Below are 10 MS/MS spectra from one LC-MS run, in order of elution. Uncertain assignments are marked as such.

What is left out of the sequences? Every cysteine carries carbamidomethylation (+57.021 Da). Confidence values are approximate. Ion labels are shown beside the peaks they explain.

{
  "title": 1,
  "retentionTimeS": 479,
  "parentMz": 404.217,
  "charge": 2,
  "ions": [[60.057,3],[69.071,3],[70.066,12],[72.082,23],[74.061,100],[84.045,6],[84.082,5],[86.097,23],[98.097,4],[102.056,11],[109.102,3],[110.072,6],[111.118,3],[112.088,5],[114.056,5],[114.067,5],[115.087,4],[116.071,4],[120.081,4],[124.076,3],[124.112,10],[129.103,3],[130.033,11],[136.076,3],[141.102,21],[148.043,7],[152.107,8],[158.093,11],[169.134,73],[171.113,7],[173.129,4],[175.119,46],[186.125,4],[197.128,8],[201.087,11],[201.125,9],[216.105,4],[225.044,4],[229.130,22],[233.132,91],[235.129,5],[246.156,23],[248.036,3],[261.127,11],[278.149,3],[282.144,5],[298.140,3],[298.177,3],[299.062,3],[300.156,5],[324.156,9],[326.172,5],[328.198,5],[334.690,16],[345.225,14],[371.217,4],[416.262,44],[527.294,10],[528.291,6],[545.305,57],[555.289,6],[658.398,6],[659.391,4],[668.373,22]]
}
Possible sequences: no confident match

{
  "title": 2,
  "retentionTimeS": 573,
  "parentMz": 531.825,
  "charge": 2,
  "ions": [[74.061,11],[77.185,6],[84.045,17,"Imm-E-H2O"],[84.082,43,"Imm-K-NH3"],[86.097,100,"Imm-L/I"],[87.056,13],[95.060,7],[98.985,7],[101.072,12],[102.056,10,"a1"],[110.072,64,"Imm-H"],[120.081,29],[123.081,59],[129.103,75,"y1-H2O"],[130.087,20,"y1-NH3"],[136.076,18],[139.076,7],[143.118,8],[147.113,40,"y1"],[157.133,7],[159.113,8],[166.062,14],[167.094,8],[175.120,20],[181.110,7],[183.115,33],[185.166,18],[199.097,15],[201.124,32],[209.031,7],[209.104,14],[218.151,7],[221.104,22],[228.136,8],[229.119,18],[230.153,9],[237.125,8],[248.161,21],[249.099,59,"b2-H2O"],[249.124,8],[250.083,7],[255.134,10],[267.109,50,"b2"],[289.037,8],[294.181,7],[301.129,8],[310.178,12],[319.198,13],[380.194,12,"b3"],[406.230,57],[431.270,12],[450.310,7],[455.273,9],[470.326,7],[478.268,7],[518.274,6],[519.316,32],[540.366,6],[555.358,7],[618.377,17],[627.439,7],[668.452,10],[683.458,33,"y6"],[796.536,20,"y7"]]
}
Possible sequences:
#1 EHLGPIIRK - very low

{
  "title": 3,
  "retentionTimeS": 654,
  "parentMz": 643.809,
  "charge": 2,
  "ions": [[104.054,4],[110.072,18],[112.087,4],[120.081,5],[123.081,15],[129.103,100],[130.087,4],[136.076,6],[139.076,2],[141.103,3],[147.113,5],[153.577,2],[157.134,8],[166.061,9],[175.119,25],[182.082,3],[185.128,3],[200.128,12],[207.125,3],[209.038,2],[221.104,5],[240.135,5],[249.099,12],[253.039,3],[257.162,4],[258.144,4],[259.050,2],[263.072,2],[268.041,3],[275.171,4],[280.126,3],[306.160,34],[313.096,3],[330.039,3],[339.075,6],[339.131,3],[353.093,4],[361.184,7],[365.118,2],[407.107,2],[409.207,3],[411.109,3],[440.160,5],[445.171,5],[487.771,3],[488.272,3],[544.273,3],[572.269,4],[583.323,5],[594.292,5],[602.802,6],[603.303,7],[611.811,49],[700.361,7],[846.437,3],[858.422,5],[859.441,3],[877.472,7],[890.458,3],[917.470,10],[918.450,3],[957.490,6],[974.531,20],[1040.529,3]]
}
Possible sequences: no reliable match

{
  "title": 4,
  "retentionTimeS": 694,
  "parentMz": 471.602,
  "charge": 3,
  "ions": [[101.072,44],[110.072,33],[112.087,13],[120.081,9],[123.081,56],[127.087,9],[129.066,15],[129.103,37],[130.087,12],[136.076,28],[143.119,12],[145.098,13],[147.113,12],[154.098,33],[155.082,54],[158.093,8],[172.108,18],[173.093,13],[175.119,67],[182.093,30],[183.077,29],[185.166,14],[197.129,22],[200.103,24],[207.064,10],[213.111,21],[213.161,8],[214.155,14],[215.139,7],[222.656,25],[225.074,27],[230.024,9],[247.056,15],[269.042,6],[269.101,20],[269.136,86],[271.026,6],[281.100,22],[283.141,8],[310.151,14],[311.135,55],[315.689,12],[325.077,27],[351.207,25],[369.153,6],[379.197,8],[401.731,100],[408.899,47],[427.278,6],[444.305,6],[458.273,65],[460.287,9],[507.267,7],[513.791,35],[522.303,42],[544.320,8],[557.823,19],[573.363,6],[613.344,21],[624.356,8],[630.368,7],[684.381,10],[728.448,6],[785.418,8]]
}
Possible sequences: unassigned

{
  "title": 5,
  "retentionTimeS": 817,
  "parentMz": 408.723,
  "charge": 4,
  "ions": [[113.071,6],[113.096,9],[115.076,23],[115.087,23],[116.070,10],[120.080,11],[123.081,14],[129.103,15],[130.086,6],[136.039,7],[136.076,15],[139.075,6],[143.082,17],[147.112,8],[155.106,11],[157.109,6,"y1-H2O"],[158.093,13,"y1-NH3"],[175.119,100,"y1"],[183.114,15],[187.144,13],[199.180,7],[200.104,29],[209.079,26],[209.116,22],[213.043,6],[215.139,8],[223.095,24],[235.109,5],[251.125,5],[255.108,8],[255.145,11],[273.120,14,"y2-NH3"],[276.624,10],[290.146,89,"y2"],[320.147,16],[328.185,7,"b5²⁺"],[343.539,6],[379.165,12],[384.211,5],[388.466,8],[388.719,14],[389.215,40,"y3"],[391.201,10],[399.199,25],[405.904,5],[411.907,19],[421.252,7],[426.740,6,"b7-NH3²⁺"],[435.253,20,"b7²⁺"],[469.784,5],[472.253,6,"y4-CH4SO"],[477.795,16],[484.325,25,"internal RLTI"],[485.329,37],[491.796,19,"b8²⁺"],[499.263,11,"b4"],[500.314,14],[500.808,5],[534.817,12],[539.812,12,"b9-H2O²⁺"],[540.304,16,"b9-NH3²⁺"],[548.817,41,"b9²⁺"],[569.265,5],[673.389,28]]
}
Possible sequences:
#1 QVRDRLTINM[Oxidation]VDR - very high
PTMs: oxidation on M10 | Molecular formula: C66H118N24O22S | Bonds covered: 8 of 12

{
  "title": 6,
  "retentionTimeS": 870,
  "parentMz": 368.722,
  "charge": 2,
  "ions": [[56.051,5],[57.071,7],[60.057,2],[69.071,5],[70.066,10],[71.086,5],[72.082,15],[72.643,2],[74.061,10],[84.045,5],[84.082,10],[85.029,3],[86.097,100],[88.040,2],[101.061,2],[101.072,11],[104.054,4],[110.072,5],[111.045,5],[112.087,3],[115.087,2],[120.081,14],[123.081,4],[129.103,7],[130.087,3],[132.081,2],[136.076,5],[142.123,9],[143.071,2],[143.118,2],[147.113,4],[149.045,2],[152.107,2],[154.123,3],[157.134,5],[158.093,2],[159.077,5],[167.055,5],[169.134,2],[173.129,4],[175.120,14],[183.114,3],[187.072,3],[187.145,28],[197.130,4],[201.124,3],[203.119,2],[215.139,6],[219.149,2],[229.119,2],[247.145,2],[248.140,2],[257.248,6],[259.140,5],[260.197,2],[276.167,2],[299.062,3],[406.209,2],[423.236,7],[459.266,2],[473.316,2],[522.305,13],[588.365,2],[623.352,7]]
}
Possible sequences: no confident match

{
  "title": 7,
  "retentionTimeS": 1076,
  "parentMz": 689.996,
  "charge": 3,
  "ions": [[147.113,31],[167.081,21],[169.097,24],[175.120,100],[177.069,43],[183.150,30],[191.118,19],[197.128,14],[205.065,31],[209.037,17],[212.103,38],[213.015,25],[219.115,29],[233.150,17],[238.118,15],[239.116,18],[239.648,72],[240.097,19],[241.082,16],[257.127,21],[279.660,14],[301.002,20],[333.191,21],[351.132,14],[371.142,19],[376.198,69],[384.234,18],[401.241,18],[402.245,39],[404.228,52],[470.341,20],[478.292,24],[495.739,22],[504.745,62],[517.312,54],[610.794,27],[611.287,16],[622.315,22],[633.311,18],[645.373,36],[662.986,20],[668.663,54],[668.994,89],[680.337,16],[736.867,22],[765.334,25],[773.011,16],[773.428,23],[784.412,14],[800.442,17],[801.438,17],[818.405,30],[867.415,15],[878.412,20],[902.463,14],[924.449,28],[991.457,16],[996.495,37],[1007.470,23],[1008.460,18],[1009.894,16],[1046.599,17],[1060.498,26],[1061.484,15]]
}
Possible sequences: unknown

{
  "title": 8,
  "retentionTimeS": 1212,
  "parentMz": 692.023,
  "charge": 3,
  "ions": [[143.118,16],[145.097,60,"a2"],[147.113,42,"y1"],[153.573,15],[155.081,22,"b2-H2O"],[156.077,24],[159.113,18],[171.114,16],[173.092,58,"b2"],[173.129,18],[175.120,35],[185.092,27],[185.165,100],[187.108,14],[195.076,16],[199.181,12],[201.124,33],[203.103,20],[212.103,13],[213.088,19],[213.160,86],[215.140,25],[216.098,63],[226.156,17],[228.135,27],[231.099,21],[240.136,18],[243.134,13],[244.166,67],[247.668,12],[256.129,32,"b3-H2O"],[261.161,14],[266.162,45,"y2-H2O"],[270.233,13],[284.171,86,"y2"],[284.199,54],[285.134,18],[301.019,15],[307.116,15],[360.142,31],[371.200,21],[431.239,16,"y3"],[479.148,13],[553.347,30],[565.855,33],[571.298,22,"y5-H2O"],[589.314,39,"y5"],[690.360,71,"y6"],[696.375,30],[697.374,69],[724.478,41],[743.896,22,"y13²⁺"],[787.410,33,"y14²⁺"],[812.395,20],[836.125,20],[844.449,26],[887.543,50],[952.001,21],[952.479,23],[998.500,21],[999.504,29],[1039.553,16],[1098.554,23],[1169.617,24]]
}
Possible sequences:
#1 ATTNLSPRDELSVTGTFHK - high
PTMs: none | Molecular formula: C89H144N26O31 | Bonds covered: 8 of 18

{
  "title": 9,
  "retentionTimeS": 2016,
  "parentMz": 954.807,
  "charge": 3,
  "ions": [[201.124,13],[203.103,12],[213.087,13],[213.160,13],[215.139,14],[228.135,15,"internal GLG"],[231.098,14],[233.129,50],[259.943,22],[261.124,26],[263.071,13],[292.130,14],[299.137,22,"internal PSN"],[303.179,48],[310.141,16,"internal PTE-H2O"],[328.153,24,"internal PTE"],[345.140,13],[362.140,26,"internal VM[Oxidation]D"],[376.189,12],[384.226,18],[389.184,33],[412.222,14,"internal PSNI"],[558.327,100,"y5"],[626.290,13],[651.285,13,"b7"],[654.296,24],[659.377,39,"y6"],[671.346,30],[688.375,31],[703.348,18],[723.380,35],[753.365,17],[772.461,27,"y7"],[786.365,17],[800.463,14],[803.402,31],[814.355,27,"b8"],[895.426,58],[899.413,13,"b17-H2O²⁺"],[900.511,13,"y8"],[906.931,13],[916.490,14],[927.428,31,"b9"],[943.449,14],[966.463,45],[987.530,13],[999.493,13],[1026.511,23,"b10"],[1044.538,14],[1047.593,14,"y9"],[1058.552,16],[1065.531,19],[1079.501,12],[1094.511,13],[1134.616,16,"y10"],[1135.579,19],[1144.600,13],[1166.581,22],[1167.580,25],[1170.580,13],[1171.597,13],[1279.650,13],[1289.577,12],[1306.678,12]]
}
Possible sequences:
#1 GHGLGNDYIVM[Oxidation]DPTELSFQLTPSNIK - high
PTMs: oxidation on M11 | Molecular formula: C126H196N32O42S | Bonds covered: 10 of 25

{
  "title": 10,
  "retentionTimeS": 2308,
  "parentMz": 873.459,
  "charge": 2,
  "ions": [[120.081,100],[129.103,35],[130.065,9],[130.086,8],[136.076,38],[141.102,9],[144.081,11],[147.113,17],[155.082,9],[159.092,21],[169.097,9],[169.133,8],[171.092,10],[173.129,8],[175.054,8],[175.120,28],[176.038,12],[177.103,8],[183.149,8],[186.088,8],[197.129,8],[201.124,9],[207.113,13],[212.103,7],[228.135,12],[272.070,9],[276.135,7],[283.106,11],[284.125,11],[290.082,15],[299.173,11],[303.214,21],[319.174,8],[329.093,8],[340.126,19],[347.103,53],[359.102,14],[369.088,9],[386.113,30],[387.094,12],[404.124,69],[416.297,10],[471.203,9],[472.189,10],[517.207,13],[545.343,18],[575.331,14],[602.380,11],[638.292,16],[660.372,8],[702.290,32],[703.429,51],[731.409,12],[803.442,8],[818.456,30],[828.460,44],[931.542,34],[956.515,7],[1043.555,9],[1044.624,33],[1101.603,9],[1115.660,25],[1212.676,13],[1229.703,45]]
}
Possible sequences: no reliable match

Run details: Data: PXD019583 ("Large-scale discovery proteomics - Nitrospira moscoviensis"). Sample organism: Nitrospira moscoviensis. Conditions of this sample: strain: M-1; genome: NZ_CP011801.1; material: cells; medium: NOB mineral salts medium with nitrite; setting: membrane bioreactor, steady state; extract: membrane protein fraction (DDM solubilised). Proteins were digested with trypsin. Spectra were acquired on Q Exactive.